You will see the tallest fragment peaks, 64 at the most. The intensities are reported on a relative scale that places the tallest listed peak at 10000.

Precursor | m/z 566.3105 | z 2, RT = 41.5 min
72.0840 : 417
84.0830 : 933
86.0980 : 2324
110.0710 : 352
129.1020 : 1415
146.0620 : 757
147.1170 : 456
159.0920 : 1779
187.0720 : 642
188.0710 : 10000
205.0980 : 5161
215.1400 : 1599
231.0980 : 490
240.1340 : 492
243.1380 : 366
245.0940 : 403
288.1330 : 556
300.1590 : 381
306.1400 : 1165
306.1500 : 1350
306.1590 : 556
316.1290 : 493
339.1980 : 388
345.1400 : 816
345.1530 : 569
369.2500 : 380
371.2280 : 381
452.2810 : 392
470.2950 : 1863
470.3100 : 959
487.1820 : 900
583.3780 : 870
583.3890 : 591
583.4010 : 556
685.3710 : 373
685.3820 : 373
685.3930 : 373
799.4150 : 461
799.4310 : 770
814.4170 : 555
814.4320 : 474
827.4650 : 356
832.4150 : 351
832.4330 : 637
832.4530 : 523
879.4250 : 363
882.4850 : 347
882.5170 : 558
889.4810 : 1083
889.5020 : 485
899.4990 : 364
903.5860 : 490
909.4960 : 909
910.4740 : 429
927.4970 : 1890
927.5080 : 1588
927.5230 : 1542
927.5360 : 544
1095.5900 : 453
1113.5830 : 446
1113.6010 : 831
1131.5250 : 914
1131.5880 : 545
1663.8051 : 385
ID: LEKVINETW
How sure: 0.99
Lower-ranked matches: -
Monoisotopic mass: 1130.5972 Da | Precursor error: +8.2 ppm | Share of listed intensity explained: 35% | Backbone bonds with an ion: 6 of 8 | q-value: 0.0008 | Protein: Hypoxia up-regulated protein 1 (HYOU1, Q9Y4L1) | Precursor neutral mass: 1130.606 Da | Residues the ladder does not order: L1-E2, N6-E7
What each peak is: 86.0980 is Imm-L/I | 159.0920 is Imm-W | 205.0980 is y1+ | 215.1400 is a2+ | 243.1380 is b2+ | 288.1330 is y2-H2O+ | 306.1400 is y2+ | 345.1400 is NET internal | 371.2280 is b3+ | 452.2810 is b4-H2O+ | 470.2950 is b4+ | 583.3780 is b5+ | 889.4810 is y7+ | 909.4960 is b8-H2O+ | 910.4740 is b8-NH3+ | 927.5080 is b8+

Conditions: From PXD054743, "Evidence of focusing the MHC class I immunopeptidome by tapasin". Species sampled: Homo sapiens. The sample: strain: LCL 721.220; material: B-lymphoblast cell line; genotype: HLA-B*44:02 with tapasin; extract: MHC class I immunoaffinity purified peptides, acid eluted; fraction: 7. Protease treatment was omitted before the peptides were measured. Data were collected on TripleTOF 5600.